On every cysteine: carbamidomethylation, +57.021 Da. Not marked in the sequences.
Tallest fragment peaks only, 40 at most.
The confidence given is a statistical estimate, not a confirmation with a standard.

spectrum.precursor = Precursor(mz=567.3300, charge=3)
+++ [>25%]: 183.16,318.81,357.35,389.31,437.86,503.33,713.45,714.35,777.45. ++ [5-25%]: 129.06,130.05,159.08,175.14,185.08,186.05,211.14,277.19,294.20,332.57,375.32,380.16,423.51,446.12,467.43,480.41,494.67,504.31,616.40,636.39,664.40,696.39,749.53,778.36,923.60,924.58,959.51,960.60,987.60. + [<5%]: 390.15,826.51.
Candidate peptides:
#1 HRPSWLPIPLGSIAR | 99%
Mods: none
Formula: C79H126N24O18
Calculated mass: 1698.9682 Da
Explained intensity: 71%
Protein match: Maltokinase (mak, A0R6D9)
Peaks accounted for: 159.08 is imm(W); 175.14 is y1; 277.19 is b2-NH3; 294.20 is b2; 357.35 is y7++; 389.31 is b6++; 437.86 is b7++; 503.33 is y5; 504.31 is y5 isotope; 616.40 is y6; 636.39 is a5; 664.40 is b5; 696.39 is y7-NH3; 713.45 is y7; 714.35 is y7 isotope; 749.53 is a6; 777.45 is b6; 778.36 is b6 isotope; 826.51 is y8; 923.60 is y9; 924.58 is y9 isotope; 987.60 is b8

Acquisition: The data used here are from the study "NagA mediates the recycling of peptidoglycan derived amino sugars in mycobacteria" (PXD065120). The sample derives from Mycolicibacterium smegmatis. Conditions of this sample: material: whole cells; medium: Middlebrook 7H9; time: mid-exponential phase (OD600 0.8); genotype: nagA deletion mutant. Proteolytic enzyme: trypsin. Instrument | Orbitrap Fusion. Fragment masses are of low resolution, good to about 0.5 m/z.